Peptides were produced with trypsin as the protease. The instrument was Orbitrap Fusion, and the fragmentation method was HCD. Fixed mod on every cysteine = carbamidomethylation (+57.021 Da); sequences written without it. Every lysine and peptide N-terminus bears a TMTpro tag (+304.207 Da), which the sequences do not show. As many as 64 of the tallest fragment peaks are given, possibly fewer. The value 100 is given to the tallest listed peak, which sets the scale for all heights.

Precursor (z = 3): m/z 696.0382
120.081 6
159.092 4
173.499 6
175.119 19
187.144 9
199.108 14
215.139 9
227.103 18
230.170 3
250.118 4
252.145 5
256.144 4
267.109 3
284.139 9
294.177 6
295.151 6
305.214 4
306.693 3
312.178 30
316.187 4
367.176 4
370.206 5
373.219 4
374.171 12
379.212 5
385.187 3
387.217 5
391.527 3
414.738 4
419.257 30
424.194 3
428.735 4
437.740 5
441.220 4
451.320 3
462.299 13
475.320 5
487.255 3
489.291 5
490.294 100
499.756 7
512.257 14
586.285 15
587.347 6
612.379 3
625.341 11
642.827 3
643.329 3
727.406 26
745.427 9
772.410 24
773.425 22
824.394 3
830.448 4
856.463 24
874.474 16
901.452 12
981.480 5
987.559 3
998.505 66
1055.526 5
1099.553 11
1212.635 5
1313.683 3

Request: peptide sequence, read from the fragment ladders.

Precursor (3+) at m/z 696.0382: neutral mass 2085.093 Da.

Stepping through the y ions from the C-terminus, beginning from water plus a proton (19.018):
y1 175.119: +156.101 = R
y2 312.178: +137.059 = H
y3 441.220: +129.042 = E
y4 512.257: +71.037 = A
y5 625.341: +113.084 = L/I
y6 772.410: +147.069 = F
y7 901.452: +129.042 = E
y8 998.505: +97.053 = P
y9 1099.553: +101.048 = T
y10 1212.635: +113.082 = L/I
y11 1313.683: +101.048 = T
Delta mass, final y ion to intact peptide (MH+): 772.42 = a gap, not read here

b series, reading in from the N-terminus, initial value a proton (1.007):
b1 419.257: +418.250 = N with the terminal +304.21
b2 490.294: +71.037 = A
b3 587.347: +97.053 = P
b4 773.425: +186.078 = W
b5 874.474: +101.049 = T
b6 987.559: +113.085 = L/I

NAPWTLTPEFLAEHR, calculated mass 2085.097 Da, is the peptide that was matched. The masses do not tell L from I, so that choice is not read from the ladders.

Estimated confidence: 0.99
Identified fragments:
y1 175.119
y2 312.178
y3 441.220
y4 512.257
y5 625.341
y6 772.410
y7 901.452
y8 998.505
y8 2+ 499.756
y9 1099.553
y10 1212.635
y11 1313.683
b1 419.257
b2 490.294
b3 587.347
b4 773.425
b5 874.474
b6 987.559
y2-NH3 295.151
y3-NH3 424.194
y8-NH3 981.480
b5-H2O 856.463
a2 462.299
a4 745.427
int(TL-CO) 187.144
int(TP) 199.108
int(TL) 215.139
int(PE) 227.103
int(PW-CO) 256.144
int(EH) 267.109
int(PW) 284.139
int(TLT) 316.187
int(PWT-H2O) 367.176
int(PEF) 374.171
int(PWT) 385.187
int(PEFL) 487.255
imm(F) 120.081
imm(W) 159.092
tag ion 305.214